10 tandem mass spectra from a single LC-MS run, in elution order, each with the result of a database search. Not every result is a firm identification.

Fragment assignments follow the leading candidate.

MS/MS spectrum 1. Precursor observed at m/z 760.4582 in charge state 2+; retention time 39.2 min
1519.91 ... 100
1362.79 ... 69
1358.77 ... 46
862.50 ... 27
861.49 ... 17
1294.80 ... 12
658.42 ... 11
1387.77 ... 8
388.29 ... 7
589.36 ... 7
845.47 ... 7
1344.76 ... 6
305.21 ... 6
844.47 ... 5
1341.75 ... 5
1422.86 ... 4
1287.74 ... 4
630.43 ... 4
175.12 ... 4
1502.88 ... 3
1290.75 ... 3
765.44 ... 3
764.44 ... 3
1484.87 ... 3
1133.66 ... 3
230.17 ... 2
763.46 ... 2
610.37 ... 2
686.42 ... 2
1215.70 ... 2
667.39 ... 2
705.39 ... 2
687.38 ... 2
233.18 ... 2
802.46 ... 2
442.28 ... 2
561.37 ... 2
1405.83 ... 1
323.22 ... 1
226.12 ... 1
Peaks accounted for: 763.46 y4, 1519.91 p, 305.21 cleaved tag
What it could be: {"[+304.2071]-LNPQPQSK[+304.2071]": "weak"}

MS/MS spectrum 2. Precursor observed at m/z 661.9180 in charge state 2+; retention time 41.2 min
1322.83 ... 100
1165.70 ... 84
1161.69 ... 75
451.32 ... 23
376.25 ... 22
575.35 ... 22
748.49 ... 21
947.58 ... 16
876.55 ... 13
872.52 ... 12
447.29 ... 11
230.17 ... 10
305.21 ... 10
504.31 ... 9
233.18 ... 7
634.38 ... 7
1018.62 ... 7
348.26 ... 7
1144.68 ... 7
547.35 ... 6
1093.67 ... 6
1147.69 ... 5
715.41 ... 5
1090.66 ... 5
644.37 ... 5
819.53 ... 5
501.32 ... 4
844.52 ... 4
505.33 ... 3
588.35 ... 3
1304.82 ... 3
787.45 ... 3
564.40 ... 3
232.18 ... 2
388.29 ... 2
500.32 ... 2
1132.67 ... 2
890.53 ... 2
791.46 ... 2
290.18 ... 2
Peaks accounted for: 451.32 y1 +K[+304.2071], 564.40 y2 +L, 748.49 y4 +SP, 819.53 y5 +A, 876.55 y6 +G, 947.58 y7 +A, 376.25 b1 +[+304.2071]-A, 447.29 b2 +A, 504.31 b3 +G, 575.35 b4 +A, 872.52 b7 +SPL, 644.37 b5-H2O, 348.26 a1, 547.35 a4, 844.52 a7, 1322.83 p, 305.21 cleaved tag
What it could be: {"[+304.2071]-AAGASPLK[+304.2071]": "very strong"}
Modified residues: a TMTpro tag on the N-terminus and a TMTpro tag on K8 | Formula: C47[13C]14H105N11[15N]4O16 | Calculated monoisotopic mass: 1321.8215 Da | Source protein: Protein bassoon (Bsn, O88778) | Residues: 544-551

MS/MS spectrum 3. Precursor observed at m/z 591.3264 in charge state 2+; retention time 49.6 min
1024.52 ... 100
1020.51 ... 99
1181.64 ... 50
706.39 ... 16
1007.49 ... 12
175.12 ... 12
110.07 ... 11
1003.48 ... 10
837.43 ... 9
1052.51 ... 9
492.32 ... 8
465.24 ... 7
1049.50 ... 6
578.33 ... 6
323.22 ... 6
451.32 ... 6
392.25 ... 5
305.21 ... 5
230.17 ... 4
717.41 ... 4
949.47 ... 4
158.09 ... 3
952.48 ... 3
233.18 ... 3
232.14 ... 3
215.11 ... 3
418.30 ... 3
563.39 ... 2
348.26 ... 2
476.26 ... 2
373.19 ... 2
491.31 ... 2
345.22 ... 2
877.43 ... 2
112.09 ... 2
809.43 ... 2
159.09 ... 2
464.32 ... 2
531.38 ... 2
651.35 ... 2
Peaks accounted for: 175.12 y1 +R, 232.14 y2 +G, 345.22 y3 +I, 476.26 y4 +M, 717.41 y6 +LQ, 465.24 b1 +[+304.2071]-C[+57.0215], 578.33 b2 +L, 706.39 b3 +Q, 837.43 b4 +M, 158.09 y1-NH3, 215.11 y2-NH3, 809.43 a4, 1181.64 p, 112.09 imm. R-NH3, 305.21 cleaved tag
What it could be: {"[+304.2071]-C[+57.0215]LQMIGR": "very strong"}
Modified residues: a TMTpro tag on the N-terminus and carbamidomethylation on C1 | Formula: C43[13C]7H89N13[15N]2O13S2 | Calculated monoisotopic mass: 1180.6381 Da | Source protein: F-box protein 41 (Fbxo41, A0A0G2K9A9) | Residues: 732-738

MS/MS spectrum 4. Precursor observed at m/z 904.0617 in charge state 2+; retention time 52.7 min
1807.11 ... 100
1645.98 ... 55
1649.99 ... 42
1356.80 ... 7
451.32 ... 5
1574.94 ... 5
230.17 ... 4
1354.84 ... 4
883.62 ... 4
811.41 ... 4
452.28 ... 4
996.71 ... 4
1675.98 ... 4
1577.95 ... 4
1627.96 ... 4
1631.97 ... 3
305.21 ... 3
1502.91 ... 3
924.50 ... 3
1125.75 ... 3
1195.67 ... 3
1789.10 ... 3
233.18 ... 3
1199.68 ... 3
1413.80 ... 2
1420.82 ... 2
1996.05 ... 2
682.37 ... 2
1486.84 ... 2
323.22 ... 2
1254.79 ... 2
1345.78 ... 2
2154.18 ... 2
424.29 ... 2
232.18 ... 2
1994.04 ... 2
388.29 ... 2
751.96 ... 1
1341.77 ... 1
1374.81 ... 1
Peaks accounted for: 451.32 y1 +K[+304.2071], 883.62 y2 +K[+304.2071], 996.71 y3 +L, 1125.75 y4 +E, 1254.79 y5 +E, 452.28 b1 +[+304.2071]-F, 682.37 b3 +TE, 811.41 b4 +E, 924.50 b5 +L, 1356.80 b6 +K[+304.2071], 424.29 a1, 1807.11 p, 305.21 cleaved tag
What it could be: {"[+304.2071]-FTEELK[+304.2071]K[+304.2071]": "strong"}
Modified residues: a TMTpro tag on the N-terminus, a TMTpro tag on K6 and a TMTpro tag on K7 | Formula: C65[13C]21H142N12[15N]6O22 | Calculated monoisotopic mass: 1806.1073 Da | Source protein: Protein tyrosine phosphatase type IVA 2 (Ptp4a2, Q6P9X4) | Residues: 30-36

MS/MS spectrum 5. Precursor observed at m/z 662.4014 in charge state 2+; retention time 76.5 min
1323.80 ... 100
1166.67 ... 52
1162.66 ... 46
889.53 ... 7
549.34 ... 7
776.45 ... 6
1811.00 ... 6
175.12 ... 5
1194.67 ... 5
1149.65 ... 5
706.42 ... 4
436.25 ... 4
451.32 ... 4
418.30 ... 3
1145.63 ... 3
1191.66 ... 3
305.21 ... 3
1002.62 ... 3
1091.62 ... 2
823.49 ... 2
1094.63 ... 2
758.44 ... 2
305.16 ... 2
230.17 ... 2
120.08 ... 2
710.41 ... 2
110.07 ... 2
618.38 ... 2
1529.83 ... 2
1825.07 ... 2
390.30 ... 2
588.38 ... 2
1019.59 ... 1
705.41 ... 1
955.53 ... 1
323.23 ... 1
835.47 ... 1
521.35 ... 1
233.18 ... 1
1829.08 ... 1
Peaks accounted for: 175.12 y1 +R, 706.42 y6, 835.47 y7 +E, 418.30 b1 +[+304.2071]-I, 618.38 b3 +AE, 705.41 b4 +S, 776.45 b5 +A, 889.53 b6 +L, 1002.62 b7 +I, 305.16 y2-NH3, 758.44 b5-H2O, 390.30 a1, 1323.80 p, 120.08 imm. F, 305.21 cleaved tag
What it could be: {"[+304.2071]-IAESALIFR": "strong"}
Modified residues: a TMTpro tag on the N-terminus | Formula: C55[13C]7H103N13[15N]2O16 | Calculated monoisotopic mass: 1322.7883 Da

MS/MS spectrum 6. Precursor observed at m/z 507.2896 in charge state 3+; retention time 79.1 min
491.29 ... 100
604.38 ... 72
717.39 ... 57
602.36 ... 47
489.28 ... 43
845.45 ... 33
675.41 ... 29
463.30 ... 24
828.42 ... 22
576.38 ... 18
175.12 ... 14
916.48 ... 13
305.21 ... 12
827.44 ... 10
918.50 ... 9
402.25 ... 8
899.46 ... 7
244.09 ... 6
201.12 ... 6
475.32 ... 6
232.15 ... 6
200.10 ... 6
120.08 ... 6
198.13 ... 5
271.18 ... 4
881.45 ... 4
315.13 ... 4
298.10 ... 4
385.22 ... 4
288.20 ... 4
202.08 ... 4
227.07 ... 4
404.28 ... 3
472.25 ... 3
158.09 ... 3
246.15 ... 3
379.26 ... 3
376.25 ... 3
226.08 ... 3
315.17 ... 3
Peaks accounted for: 175.12 y1 +R, 288.20 y2 +L, 402.25 y3 +N, 489.28 y4 +S, 602.36 y5 +L, 717.39 y6 +D, 845.45 y7 +Q, 916.48 y8 +A, 491.29 b1 +[+304.2071]-W, 604.38 b2 +I, 675.41 b3 +A, 918.50 b5 +QD, 158.09 y1-NH3, 271.18 y2-NH3, 385.22 y3-NH3, 472.25 y4-NH3, 827.44 y7-H2O, 828.42 y7-NH3, 899.46 y8-NH3, 463.30 a1, 576.38 a2, 200.10 AQ internal, 201.12 LS internal, 202.08 SN internal, 244.09 QD internal, 315.13 AQD internal, 315.17 LSN internal, 305.21 cleaved tag
What it could be: {"[+304.2071]-WIAQDLSNLR": "very strong"}
Modified residues: a TMTpro tag on the N-terminus | Formula: C62[13C]7H111N17[15N]2O19 | Calculated monoisotopic mass: 1518.8479 Da | Source protein: Prostamide/prostaglandin F synthase (Prxl2b, D3ZVR7) | Residues: 49-58

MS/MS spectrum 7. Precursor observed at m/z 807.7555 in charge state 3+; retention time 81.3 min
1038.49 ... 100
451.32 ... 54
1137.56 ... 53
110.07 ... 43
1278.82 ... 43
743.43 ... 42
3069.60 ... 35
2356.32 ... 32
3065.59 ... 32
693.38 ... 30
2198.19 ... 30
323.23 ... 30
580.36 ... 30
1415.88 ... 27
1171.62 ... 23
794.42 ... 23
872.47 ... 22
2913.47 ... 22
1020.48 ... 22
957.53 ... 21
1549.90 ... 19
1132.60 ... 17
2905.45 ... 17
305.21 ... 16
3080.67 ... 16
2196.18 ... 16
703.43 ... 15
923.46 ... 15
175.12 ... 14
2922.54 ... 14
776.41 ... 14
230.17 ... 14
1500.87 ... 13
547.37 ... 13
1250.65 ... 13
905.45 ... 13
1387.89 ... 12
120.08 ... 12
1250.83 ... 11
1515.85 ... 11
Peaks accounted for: 451.32 y1 +K[+304.2071], 580.36 y2 +E, 743.43 y3 +Y, 872.47 y4 +E, 1171.62 y7 +GEL, 693.38 b4, 794.42 b5 +T, 923.46 b6 +E, 1038.49 b7 +D, 1137.56 b8 +V, 1250.65 b9 +L, 776.41 b5-H2O, 905.45 b6-H2O, 1020.48 b7-H2O, 305.21 cleaved tag
What it could be: {"[+304.2071]-TGTETEDVLGELEYEK[+304.2071]": "very strong"}
Modified residues: a TMTpro tag on the N-terminus and a TMTpro tag on K16 | Formula: C93[13C]14H171N19[15N]4O39 | Calculated monoisotopic mass: 2420.2456 Da | Source protein: Protein capicua homolog (Cic, A0A8I6APH0) | Residues: 2347-2362

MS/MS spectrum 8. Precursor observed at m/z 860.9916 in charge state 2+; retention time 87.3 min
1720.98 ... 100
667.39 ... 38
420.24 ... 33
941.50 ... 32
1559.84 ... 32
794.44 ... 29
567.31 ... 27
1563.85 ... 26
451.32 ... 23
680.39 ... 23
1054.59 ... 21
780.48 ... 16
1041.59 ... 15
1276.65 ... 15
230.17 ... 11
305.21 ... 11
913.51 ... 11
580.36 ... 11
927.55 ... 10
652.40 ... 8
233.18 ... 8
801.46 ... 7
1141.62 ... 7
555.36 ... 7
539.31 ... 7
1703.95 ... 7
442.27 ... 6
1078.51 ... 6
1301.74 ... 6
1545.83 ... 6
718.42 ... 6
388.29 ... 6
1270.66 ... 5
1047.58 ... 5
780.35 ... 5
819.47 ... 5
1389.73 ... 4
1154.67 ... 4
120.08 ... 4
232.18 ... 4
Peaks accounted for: 451.32 y1 +K[+304.2071], 580.36 y2 +E, 667.39 y3 +S, 780.48 y4 +I, 927.55 y5 +F, 1041.59 y6 +N, 1154.67 y7 +I, 1301.74 y8 +F, 420.24 b1 +[+304.2071]-D, 567.31 b2 +F, 680.39 b3 +I, 794.44 b4 +N, 941.50 b5 +F, 1054.59 b6 +I, 1141.62 b7 +S, 1270.66 b8 +E, 539.31 a2, 652.40 a3, 913.51 a5, 1720.98 p, 120.08 imm. F, 305.21 cleaved tag
What it could be: {"[+304.2071]-DFINFISEK[+304.2071]": "very strong"}
Modified residues: a TMTpro tag on the N-terminus and a TMTpro tag on K9 | Formula: C68[13C]14H127N13[15N]4O22 | Calculated monoisotopic mass: 1719.9693 Da | Source protein: Thioredoxin-related transmembrane protein 1 (Tmx1, A0A8I6A1Z5) | Residues: 192-200

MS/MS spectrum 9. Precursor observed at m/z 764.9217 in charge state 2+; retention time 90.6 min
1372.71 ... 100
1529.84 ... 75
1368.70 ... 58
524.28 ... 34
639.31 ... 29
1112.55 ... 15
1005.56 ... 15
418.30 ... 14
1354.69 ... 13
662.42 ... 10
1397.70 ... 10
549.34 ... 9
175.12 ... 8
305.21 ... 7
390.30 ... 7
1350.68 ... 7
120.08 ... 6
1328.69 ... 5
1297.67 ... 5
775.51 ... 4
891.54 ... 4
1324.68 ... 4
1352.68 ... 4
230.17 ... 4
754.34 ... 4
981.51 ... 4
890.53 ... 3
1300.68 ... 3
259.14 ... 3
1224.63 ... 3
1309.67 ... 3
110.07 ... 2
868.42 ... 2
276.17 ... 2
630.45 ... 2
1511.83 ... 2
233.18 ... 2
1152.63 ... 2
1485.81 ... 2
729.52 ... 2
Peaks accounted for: 175.12 y1 +R, 276.17 y2 +T, 524.28 y4 +FT, 639.31 y5 +D, 754.34 y6 +D, 418.30 b1 +[+304.2071]-I, 549.34 b2 +M, 662.42 b3 +L, 775.51 b4 +L, 890.53 b5 +D, 1005.56 b6 +D, 1152.63 b7 +F, 259.14 y2-NH3, 390.30 a1, 120.08 imm. F, 305.21 cleaved tag
What it could be: {"[+304.2071]-IMLLDDFTTR": "very strong"}
Modified residues: a TMTpro tag on the N-terminus | Formula: C62[13C]7H114N14[15N]2O20S | Calculated monoisotopic mass: 1527.8292 Da | Source protein: Syntaxin binding protein 3 (Stxbp3, Q99PV2) | Residues: 34-43

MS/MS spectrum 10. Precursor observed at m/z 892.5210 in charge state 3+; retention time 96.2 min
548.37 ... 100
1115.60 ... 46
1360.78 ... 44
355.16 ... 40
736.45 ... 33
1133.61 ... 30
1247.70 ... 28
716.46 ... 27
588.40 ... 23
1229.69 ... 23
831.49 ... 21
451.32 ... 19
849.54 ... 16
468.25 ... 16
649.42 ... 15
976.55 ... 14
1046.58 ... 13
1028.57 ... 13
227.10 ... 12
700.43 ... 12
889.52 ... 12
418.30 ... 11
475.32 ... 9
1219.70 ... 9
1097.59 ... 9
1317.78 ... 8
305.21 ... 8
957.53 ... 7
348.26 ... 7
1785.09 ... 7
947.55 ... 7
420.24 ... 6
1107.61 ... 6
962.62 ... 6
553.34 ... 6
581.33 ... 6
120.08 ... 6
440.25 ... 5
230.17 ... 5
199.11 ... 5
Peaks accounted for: 451.32 y1 +K[+304.2071], 548.37 y2 +P, 649.42 y3 +T, 736.45 y4 +S, 849.54 y5 +L, 962.62 y6 +L, 418.30 b1 +[+304.2071]-L, 475.32 b2 +G, 588.40 b3 +L, 716.46 b4 +Q, 831.49 b5 +D, 1046.58 b8 +GSA, 1133.61 b9 +S, 957.53 b7-H2O, 1028.57 b8-H2O, 1115.60 b9-H2O, 199.11 TP internal, 227.10 PE internal, 355.16 PEQ internal, 468.25 LPEQ internal, 581.33 PEQLL internal, 305.21 cleaved tag
What it could be: {"[+304.2071]-LGLQDGSASLLPEQLLSTPK[+304.2071]": "very strong"}
Modified residues: a TMTpro tag on the N-terminus and a TMTpro tag on K20 | Formula: C107[13C]14H205N25[15N]4O37 | Calculated monoisotopic mass: 2674.5402 Da | Source protein: RAB6-interacting golgin (Gorab, B1H222) | Residues: 51-70

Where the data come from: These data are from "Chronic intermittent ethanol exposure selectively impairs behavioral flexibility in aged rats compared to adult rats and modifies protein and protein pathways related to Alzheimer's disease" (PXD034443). Organism(s): Rattus norvegicus. Sample details: material: hippocampus; time: aged (70 weeks old at start); tmt mix: ethanol gavage and water gavage rats; fraction: 10. The sample was digested using trypsin. The experiment used Q Exactive HF as its mass spectrometer.